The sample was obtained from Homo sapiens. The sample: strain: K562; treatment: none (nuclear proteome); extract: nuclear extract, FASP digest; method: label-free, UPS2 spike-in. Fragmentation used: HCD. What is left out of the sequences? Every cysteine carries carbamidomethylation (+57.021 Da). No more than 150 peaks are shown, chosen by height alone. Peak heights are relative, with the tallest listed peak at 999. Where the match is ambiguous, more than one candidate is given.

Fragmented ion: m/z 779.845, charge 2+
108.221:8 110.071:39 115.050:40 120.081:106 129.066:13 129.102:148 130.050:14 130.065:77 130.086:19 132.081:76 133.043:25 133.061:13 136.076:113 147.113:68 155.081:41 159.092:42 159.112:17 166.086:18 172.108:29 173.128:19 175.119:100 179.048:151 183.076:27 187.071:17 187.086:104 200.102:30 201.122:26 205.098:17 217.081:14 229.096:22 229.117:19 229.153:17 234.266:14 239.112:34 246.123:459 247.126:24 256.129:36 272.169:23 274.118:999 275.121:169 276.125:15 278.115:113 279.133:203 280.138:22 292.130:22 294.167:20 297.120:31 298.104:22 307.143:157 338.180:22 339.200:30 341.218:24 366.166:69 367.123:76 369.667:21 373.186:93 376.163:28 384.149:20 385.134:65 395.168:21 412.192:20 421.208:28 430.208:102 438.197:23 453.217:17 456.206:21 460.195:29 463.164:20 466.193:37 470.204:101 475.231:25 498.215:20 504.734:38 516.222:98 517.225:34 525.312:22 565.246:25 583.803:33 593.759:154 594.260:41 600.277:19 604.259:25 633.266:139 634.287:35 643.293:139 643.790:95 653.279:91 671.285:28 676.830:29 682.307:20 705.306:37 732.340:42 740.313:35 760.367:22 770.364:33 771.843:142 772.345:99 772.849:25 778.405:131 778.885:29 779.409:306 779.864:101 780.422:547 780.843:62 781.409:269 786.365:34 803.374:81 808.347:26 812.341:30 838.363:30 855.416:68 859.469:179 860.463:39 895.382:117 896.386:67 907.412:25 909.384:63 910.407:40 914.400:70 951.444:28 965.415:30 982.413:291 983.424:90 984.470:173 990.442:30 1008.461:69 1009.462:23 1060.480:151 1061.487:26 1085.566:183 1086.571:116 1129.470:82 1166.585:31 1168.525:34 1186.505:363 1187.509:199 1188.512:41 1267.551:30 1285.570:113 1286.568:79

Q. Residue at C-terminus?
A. Cysteine (C).

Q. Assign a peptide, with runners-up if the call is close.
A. SWVGFSGGQHHTVC [0.99]

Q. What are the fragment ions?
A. 110.071: Imm-H; 115.050: int(GG); 120.081: Imm-F; 133.043: Imm-C(cam); 159.092: Imm-W; 173.128: int(TV-CO); 179.048: y1+; 201.122: int(TV); 205.098: int(GF); 239.112: int(HT); 246.123: a2+; 247.126: a2+ 13C; 274.118: b2+; 275.121: b2+ 13C; 276.125: b2+ 13C2; 278.115: y2+; 292.130: int(GFS); 338.180: int(HTV); 373.186: b3+; 412.192: b4-H2O+; 430.208: b4+; 498.215: y4-H2O+; 516.222: y4+; 517.225: y4+ 13C; 565.246: y10++; 593.759: y11++; 594.260: y11++ 13C; 634.287: y12-H2O++; 643.293: y12++; 643.790: y12++ 13C; 653.279: y5+; 682.307: b13-NH3++; 838.363: y7+; 895.382: y8+; 896.386: y8+ 13C; 982.413: y9+; 983.424: y9+ 13C; 1186.505: y11+; 1187.509: y11+ 13C; 1188.512: y11+ 13C2; 1267.551: y12-H2O+; 1285.570: y12+; 1286.568: y12+ 13C

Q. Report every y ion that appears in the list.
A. y1, y2, y4, y5, y7, y8, y9, y10, y11 and y12.

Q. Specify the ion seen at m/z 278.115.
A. m/z 278.115, ion y2+, the last 2 residues (VC), charge 1+.